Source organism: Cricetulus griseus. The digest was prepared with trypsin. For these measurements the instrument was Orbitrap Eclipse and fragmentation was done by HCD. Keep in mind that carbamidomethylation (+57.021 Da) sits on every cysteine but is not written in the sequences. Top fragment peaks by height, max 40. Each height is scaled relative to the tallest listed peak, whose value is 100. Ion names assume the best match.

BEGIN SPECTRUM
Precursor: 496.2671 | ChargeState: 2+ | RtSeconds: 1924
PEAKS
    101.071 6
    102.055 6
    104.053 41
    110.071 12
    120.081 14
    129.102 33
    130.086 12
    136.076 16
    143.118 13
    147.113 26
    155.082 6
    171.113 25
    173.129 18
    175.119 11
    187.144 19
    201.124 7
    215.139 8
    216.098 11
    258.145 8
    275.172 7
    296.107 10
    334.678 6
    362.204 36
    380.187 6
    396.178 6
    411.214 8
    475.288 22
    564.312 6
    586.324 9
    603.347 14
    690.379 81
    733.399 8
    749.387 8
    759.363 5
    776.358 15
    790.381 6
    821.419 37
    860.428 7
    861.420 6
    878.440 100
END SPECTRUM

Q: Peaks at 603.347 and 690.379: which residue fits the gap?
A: Gap of 87.032 observed, consistent with residue mass 87.032 for serine (S).

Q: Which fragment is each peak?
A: 878.44 -> y8; 690.38 -> y6; 104.05 -> Imm-M; 821.42 -> y7; 362.20 -> y3; 129.10 -> y1-H2O; 147.11 -> y1; 171.11 -> b2; 475.29 -> y4; 173.13 -> internal-IS-CO; 603.35 -> y5; 143.12 -> a2; 130.09 -> y1-NH3; 216.10 -> internal-SQ; 586.32 -> y5-NH3; 411.21 -> y7++; 258.15 -> y2-NH3; 275.17 -> y2; 201.12 -> internal-IS; 860.43 -> y8-H2O; 101.07 -> Imm-Q; 861.42 -> y8-NH3

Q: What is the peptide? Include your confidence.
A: LGMSQISQK (confidence 99%)

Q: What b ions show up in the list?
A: b2.

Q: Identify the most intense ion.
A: The identity of the m/z 878.440 peak is y8: the last 8 residues (GMSQISQK), charge 1+.

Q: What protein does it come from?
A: Utrophin (Utrn, A0A8C2MXZ2), residues 642 to 650 (shared; other genes: 1).

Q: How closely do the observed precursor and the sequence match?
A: The calculated m/z is 496.2657, so the error is +2.9 ppm.